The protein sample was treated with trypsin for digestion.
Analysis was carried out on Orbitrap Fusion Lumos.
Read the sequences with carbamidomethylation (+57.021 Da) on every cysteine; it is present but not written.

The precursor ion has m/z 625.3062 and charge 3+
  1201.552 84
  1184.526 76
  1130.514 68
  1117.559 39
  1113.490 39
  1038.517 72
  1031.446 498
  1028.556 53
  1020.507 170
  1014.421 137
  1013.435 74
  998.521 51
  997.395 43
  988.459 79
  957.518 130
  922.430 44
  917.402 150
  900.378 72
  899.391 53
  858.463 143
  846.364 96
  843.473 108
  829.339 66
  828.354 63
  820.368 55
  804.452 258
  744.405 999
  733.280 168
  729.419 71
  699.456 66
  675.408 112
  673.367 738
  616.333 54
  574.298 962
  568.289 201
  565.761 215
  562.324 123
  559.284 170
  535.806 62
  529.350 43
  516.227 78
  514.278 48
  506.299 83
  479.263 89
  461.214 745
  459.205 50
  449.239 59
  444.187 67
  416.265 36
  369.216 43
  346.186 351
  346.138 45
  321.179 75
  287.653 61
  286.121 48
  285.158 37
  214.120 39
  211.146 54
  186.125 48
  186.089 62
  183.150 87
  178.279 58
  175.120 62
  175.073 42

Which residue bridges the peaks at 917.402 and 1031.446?
Taking the difference yields 114.044, in agreement with asparagine (N), residue mass 114.043.

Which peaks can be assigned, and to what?
175.07 (b2) | 175.12 (y1) | 186.09 (int AN) | 186.13 (int NV-CO) | 214.12 (int NV) | 285.16 (int ANV) | 287.65 (y5++) | 346.14 (b4) | 346.19 (y3) | 444.19 (y4-NH3) | 461.21 (y4) | 479.26 (y9++) | 562.32 (y11-H2O++) | 574.30 (y5) | 673.37 (y6) | 733.28 (b8) | 744.41 (y7) | 828.35 (b9-H2O) | 829.34 (b9-NH3) | 843.47 (y8) | 846.36 (b9) | 899.39 (b10-H2O) | 900.38 (b10-NH3) | 917.40 (b10) | 957.52 (y9) | 1013.44 (b11-H2O) | 1014.42 (b11-NH3) | 1028.56 (y10) | 1031.45 (b11) | 1113.49 (b12-NH3) | 1130.51 (b12) | 1184.53 (b13-NH3) | 1201.55 (b13)

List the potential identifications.
- SSGNSANDLANVAVIDGNR - very strong